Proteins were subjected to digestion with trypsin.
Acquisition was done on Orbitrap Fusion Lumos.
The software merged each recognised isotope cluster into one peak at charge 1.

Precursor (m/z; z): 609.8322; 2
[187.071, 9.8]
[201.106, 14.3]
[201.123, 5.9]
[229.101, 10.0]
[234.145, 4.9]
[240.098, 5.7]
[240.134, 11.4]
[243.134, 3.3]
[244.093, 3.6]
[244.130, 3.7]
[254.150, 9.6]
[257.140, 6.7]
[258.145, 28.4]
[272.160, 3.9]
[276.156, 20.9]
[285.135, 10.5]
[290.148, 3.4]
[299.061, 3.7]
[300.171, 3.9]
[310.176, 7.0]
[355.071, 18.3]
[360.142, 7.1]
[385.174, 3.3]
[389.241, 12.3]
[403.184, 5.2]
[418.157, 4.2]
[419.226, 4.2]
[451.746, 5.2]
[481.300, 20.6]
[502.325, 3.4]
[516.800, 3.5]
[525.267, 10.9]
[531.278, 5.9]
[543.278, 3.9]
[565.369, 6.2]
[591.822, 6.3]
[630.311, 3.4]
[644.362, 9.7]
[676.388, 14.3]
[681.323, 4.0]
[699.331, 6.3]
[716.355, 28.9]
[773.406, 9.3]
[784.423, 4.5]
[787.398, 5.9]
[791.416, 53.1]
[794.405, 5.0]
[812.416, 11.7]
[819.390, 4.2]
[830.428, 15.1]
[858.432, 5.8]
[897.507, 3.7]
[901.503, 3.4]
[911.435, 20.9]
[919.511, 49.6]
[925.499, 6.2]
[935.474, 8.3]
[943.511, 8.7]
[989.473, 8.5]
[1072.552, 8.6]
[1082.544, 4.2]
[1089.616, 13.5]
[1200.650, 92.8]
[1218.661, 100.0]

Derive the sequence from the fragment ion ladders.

The precursor m/z of 609.8322 at charge 2+ translates to a neutral mass of 1217.650 Da.

The y ions, taken from the C-terminus, build up from water plus a proton (19.018):
y2 276.156: +257.138 = a gap, perhaps E + K, or R + T
y3 389.241: +113.085 = L/I
y4 502.325: +113.084 = L/I
y6 676.388: +174.063 = a gap, perhaps A + C, or S + S
y7 791.416: +115.028 = D
y8 919.511: +128.095 = K
y10 1089.616: +170.105 = a gap, perhaps A + V, or G + L/I
Subtracting the last y ion from MH+: 129.04 = E

In the b series, reading runs from the N-terminus and begins at a proton (1.007):
b ion 187.071: +186.064 = a gap, perhaps W, or A + D, or E + G
b ion 543.278: +356.207 = a gap of unknown composition
b ion 630.311: +87.033 = S
b ion 830.428: +200.117 = a gap, perhaps L/I + S, or T + V
b ion 943.511: +113.083 = L/I
b ion 1072.552: +129.041 = E
Remaining mass between the last b ion and MH+ - H2O: 128.09 = K

From b 187.071, y 1089.616 and the neutral mass: 57.02 = G
From b 187.071, y 919.511 and the neutral mass: 113.08 = L/I
From b 630.311, y 502.325 and the neutral mass: 87.03 = S

The peptide that matches is EGIKDSSLLEK, with a calculated mass of 1217.650 Da. These steps cannot tell L from I.

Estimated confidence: very high
Peak assignments:
* 276.16 = y2
* 389.24 = y3
* 502.33 = y4
* 676.39 = y6
* 791.42 = y7
* 919.51 = y8
* 516.80 = y9^2
* 1089.62 = y10
* 187.07 = b2
* 543.28 = b5
* 630.31 = b6
* 830.43 = b8
* 943.51 = b9
* 1072.55 = b10
* 258.15 = y2-18
* 773.41 = y7-18
* 901.50 = y8-18
* 451.75 = y8-17^2
* 525.27 = b5-18
* 699.33 = b7-18
* 812.42 = b8-18
* 925.50 = b9-18
* 272.16 = a3
* 1218.66 = precursor
* 403.18 = internal DSSL